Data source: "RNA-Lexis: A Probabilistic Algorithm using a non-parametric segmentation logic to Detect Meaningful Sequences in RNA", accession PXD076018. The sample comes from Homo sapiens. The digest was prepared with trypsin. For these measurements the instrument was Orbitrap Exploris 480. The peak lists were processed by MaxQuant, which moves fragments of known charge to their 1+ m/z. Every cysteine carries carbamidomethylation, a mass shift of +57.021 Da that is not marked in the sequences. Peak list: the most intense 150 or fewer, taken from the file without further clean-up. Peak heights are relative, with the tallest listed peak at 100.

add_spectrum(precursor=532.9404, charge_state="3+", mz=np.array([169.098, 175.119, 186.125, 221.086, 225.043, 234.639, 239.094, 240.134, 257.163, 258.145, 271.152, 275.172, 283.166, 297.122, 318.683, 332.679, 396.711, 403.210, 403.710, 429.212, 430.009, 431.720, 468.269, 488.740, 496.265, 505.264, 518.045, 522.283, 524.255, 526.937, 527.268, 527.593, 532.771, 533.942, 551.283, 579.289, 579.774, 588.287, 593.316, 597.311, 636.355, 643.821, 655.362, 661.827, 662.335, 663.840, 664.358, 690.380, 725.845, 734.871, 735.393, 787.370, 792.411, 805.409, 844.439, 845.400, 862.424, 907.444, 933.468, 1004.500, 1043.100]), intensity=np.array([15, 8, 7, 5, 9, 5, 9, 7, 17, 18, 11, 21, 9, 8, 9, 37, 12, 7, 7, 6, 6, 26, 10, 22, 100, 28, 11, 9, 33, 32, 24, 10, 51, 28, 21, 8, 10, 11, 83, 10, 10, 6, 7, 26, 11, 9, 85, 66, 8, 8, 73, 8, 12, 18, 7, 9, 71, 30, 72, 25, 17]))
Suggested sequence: GGRPGAPAAGDGKTEQK, probability 99%
Formula: C65H109N23O24
Backbone bonds with an ion: 10 of 16
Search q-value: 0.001
From protein: Heterogeneous nuclear ribonucleoprotein U (HNRNPU, Q00839)
Location: 222-238
Observed mass: 1595.799 Da
Matched peaks: 496.27 b6, 664.36 b8, 593.32 b7, 735.39 b9, 933.47 y9, 862.42 y8, 690.38 y6, 332.68 b8++, 526.94 precursor-H2O+++, 907.44 b11, 505.26 y4, 661.83 b15++, 431.72 y8++, 1004.50 y10, 527.27 precursor-H2O+++ isotope, 551.28 y11++, 275.17 y2, 258.15 y2-NH3, 805.41 y7, 257.16 y2-H2O, 169.10 AP internal, 396.71 b10++, 792.41 b10, 271.15 b3, 662.34 b15++ isotope, 597.31 b14++, 468.27 a6, 845.40 y8-NH3, 663.84 y14++, 240.13 APA internal, 403.71 y7++ isotope, 403.21 y7++, 186.13 GK internal